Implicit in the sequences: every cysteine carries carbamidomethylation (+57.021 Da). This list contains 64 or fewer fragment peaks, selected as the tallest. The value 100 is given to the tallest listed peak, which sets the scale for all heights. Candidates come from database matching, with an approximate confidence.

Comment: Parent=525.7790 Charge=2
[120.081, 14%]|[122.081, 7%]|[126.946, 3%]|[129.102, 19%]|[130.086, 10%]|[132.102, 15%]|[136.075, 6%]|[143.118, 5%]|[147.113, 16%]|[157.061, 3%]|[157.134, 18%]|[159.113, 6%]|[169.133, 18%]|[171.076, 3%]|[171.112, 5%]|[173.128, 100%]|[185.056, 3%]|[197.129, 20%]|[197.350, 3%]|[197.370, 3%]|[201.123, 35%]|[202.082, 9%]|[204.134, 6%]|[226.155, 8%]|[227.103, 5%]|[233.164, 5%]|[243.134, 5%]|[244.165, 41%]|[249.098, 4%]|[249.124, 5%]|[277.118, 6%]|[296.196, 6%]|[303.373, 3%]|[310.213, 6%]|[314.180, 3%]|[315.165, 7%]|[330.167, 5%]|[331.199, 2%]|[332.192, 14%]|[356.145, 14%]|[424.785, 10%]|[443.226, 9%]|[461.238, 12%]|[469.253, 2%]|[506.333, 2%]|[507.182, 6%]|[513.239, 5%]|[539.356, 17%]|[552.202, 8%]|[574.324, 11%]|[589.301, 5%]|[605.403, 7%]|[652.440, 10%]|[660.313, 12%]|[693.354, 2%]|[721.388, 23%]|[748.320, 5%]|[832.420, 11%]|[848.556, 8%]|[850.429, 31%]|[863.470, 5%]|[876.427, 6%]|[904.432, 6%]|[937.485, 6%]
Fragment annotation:
120.081 → Imm-F
129.102 → y1-H2O+
130.086 → y1-NH3+
147.113 → y1+
173.128 → a2+
201.123 → b2+
204.134 → y2+
243.134 → int. LE
249.124 → int. EF-CO
277.118 → int. EF
314.180 → y3-H2O+
315.165 → y3-NH3+
330.167 → b3+
332.192 → y3+
443.226 → y4-H2O+
461.238 → y4+
574.324 → y5+
721.388 → y6+
832.420 → y7-H2O+
850.429 → y7+
904.432 → b8+
Candidate: SLEFLEQGK [confident]
Modifications: none
Theoretical neutral mass: 1049.5393 Da
Cleavages seen: 7 of 8
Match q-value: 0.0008
Source protein: Quinone oxidoreductase-like protein 2-like (AWC38_SpisGene10272, A0A2B4S8J0)
Neutral mass: 1049.543 Da
Order not shown by the fragments: S1-L2

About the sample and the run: The sample originates from Stylophora pistillata. Conditions of this sample: material: whole body tissue; treatment: seawater pCO2 ~940 ppm; time: 62 days; medium: seawater at 28 C; method: Q Exactive HF, label-free. The protease here was trypsin. Fragmentation = HCD.